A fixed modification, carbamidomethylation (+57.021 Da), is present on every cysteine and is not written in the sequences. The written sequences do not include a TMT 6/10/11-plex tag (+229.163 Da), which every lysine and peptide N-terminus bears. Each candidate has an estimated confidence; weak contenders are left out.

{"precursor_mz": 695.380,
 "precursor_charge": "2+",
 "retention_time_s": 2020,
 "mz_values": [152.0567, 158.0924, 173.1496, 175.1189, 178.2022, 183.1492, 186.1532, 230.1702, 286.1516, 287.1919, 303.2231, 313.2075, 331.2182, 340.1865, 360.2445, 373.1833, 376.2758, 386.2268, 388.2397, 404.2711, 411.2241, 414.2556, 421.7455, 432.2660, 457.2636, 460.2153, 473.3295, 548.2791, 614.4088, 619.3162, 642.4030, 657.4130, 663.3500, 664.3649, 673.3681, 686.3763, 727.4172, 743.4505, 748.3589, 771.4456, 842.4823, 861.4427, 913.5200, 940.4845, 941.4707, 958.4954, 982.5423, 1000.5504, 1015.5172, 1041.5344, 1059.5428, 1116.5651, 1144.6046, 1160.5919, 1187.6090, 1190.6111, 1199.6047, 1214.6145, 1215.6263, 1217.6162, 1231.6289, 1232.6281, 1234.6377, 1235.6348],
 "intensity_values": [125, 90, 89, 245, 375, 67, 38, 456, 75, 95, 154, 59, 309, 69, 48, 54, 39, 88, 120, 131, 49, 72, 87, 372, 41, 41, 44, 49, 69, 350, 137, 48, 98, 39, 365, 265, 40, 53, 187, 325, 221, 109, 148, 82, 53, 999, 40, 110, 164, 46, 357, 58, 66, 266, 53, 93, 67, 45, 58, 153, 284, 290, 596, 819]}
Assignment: TTPIEAASSGAR (0.99)
Modified residues: only the fixed ones | Molecular formula: C55[13C]4H101N16[15N]O21 | Monoisotopic mass: 1388.7462 Da | Bonds covered: 10 of 11 | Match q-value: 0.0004 | Protein match: Hematopoietic lineage cell-specific protein (Hcls1, P49710) | Position in protein: 225-236 | Organism: Mus musculus | Measured neutral mass: 1388.745 Da | Residues whose order the peaks leave open: S9-G10
Peak identities: 158.0924 y1-NH3; 175.1189 y1; 230.1702 tag ion; 286.1516 y3-NH3; 303.2231 a1; 331.2182 b1; 340.1865 int. PIE; 373.1833 y4-NH3; 404.2711 a2; 411.2241 int. PIEA; 414.2556 b2-H2O; 432.2660 b2; 460.2153 y5-NH3; 548.2791 y6; 614.4088 a4; 619.3162 y7; 642.4030 b4; 686.3763 parent-H2O++; 743.4505 a5; 748.3589 y8; 771.4456 b5; 842.4823 b6; 861.4427 y9; 913.5200 b7; 940.4845 y10-H2O; 941.4707 y10-NH3; 958.4954 y10; 982.5423 b8-H2O; 1000.5504 b8; 1041.5344 y11-H2O; 1059.5428 y11; 1144.6046 b10

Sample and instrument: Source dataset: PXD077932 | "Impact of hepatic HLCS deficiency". Material from Mus musculus was analysed. Experimental condition: run type: fraction series; material: liver; genotype: Hlcs floxed; time: 24 h fasted; tmt mix: eGFP-injected control and iCre-injected Hlcs liver knockout; fraction: 19. enzyme=trypsin. MS/MS on Orbitrap Fusion Lumos, fragmentation by HCD.